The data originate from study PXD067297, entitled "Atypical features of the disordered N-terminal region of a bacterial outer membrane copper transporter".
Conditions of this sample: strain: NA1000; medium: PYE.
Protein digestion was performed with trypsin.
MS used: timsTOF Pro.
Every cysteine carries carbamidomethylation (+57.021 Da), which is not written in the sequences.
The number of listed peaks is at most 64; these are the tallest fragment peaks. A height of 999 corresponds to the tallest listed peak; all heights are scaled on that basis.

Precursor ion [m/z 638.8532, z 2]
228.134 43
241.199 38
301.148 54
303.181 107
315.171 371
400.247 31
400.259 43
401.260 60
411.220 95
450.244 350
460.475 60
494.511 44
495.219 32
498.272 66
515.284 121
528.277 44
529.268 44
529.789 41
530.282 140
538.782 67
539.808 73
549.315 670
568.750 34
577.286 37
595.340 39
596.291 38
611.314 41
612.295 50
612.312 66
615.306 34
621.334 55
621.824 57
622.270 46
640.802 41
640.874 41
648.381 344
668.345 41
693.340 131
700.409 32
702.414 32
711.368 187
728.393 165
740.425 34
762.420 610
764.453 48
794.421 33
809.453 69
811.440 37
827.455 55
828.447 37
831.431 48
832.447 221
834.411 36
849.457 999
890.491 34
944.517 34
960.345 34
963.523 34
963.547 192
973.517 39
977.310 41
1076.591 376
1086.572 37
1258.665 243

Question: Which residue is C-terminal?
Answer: Arginine, i.e. R.

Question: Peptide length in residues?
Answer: Its length is 12 residues.

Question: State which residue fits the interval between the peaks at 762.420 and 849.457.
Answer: The interval measures 87.037 and matches serine (S), residue mass 87.032.

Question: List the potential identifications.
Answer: SLNLSNVVFAGR
Conf.: 0.99
Competing matches: none close

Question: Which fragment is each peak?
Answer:
228.134  internal LN
301.148  internal SNV
303.181  y3
315.171  b3
411.220  b4-NH3
450.244  y4
515.284  b5
529.789  y10-H2O^2
530.282  y10-NH3^2
549.315  y5
595.340  y11^2
611.314  b6-H2O
612.295  b6-NH3
648.381  y6
711.368  b7-NH3
728.393  b7
762.420  y7
809.453  b8-H2O
827.455  b8
831.431  y8-H2O
832.447  y8-NH3
849.457  y8
944.517  y9-H2O
1076.591  y10

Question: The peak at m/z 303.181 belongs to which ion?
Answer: m/z 303.181 is due to y3, that is, the last 3 residues (AGR), charge 1+.